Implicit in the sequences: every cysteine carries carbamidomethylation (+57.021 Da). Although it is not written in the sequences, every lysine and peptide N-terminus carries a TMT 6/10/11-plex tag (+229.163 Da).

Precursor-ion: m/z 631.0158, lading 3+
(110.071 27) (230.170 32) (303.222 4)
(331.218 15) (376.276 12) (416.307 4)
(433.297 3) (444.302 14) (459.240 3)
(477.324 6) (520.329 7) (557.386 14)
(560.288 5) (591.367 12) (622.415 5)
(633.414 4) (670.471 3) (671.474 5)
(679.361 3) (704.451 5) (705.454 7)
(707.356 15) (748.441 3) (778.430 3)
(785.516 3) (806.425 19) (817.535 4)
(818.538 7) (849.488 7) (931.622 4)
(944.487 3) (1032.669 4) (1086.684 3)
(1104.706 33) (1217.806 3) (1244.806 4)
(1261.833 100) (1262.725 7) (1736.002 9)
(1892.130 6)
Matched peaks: 110.071 is H immonium, 230.170 is intact tag, 376.276 is y1, 433.297 is y2, 459.240 is b2, 520.329 is y3, 560.288 is b3, 633.414 is y4, 679.361 is a4, 707.356 is b4, 748.441 is y5, 778.430 is a5, 806.425 is b5, 849.488 is y6
Rank 1: NDTFVHVTDLSGK [confident, 99%]
Formula: C78[13C]8H137N19[15N]2O26
Error: +0.2 ppm
Matched intensity: 33%
Backbone bonds with an ion: 10 of 12
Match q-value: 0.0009
Source protein: Small ribosomal subunit protein uS11 (RPS14, P62263)
Location: 38-50
Protein's organism: Homo sapiens
Observed mass: 1890.026 Da

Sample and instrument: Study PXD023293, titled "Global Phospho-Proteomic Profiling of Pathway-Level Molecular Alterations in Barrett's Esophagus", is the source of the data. Sample organism: Homo sapiens. Cleaved with trypsin. Instrument = Q Exactive HF-X. Multiply charged fragments may be listed at their singly charged m/z, since the data were charge-deconvoluted.